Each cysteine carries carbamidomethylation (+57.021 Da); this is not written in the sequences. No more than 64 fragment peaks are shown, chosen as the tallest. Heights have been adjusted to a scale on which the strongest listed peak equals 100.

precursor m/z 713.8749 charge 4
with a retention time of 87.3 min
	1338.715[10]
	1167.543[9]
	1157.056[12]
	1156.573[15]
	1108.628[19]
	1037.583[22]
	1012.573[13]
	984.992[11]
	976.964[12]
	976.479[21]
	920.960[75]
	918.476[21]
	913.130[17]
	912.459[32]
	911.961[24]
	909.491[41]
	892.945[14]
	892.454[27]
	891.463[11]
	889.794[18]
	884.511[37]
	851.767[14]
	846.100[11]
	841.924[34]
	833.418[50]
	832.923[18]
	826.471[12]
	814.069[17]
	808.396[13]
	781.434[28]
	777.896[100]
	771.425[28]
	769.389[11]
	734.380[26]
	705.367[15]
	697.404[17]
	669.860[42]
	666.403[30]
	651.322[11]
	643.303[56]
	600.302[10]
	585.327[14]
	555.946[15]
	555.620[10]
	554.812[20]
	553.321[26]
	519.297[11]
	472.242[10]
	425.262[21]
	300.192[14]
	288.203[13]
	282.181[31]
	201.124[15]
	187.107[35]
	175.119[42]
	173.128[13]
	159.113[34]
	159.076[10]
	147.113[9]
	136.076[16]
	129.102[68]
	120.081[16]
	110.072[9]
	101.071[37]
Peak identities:
imm. Q: 101.071
imm. H: 110.072
int GT: 159.076
a2: 159.113
int SL-CO: 173.128
y1: 175.119
b2: 187.107
int SL: 201.124
b3-H2O: 282.181
y2: 288.203
b3: 300.192
y3: 425.262
int LKDD: 472.242
y8++: 519.297
y4: 553.321
y9++: 554.812
y5: 666.403
y11++: 669.860
y12++: 734.380
y13-NH3++: 769.389
b7: 771.425
y13++: 777.896
y6: 781.434
y21+++: 814.069
y14-H2O++: 832.923
y14-NH3++: 833.418
y14++: 841.924
y22+++: 851.767
b8: 884.511
y15++: 892.454
y7: 909.491
y16-H2O++: 911.961
y16-NH3++: 912.459
y24+++: 918.476
y16++: 920.960
y17-NH3++: 976.479
y17++: 984.992
b9: 1012.573
y8: 1037.583
y9: 1108.628
y20++: 1156.573
y11: 1338.715
Top hit: VSLLKDDLQGTQSETEAKQDIQHLR (99%)
Modifications: none
Precursor error: +1.0 ppm
Backbone bonds with an ion: 22 of 24
Precursor neutral mass: 2851.470 Da
Residues the ladder does not order: T15-E16

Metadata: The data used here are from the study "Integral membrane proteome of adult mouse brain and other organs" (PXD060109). The sample was obtained from Mus musculus. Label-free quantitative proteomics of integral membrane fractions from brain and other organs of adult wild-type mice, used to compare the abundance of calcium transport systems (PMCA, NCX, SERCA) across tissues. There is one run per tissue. Peptides were generated by digestion with trypsin.